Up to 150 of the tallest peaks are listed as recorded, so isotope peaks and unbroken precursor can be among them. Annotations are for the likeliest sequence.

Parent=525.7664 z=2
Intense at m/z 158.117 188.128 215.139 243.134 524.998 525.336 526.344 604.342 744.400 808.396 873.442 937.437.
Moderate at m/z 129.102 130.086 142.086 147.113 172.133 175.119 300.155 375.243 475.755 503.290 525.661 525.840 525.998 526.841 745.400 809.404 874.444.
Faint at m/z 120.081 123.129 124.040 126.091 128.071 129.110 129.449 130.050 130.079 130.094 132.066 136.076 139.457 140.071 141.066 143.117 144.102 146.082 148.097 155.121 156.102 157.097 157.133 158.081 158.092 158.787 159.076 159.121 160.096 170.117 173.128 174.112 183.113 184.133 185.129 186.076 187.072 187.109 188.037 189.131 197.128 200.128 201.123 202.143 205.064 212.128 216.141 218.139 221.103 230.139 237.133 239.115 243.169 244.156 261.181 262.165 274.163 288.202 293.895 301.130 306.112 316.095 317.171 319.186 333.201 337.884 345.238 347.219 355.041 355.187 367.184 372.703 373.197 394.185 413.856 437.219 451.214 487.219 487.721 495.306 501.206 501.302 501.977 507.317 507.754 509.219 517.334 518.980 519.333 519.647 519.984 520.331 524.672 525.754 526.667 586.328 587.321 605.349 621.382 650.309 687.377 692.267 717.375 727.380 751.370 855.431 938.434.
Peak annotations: y7-CH4SO at 744.40 | y7 at 808.40 | a2 at 215.14 | y8-CH4SO at 873.44 | y5 at 604.34 | y8 at 937.44 | b2 at 243.13 | y1 at 175.12 | y7-CH4SO M+1 at 745.40 | y7 M+1 at 809.40 | y4 at 503.29 | y8-CH4SO M+1 at 874.44 | b3 at 300.16 | y8 M+1 at 938.43 | y2 at 288.20 | y6-CH4SO at 687.38 | y5 M+1 at 605.35 | y5-H2O at 586.33 | y6 at 751.37 | a2 M+1 at 216.14 | y6-H2O^2 at 367.18 | y1-NH3 at 158.09 | internal GM[Oxidation]T at 306.11
Likeliest peptide: IEGM[Oxidation]TQSLR
Confidence in the match: near certain, 99%
Share of listed intensity explained: 42% | Bonds covered: 7 of 8 | Observed mass: 1049.518 Da | Residues the ladder does not order: Q6-S7

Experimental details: Sample source (organism): Homo sapiens. Sample conditions: run type: fraction series; strain: HEK293; material: cells; dose: 250 µg peptide; fraction: 05. Protease: trypsin. The technique used to fragment the peptides was HCD.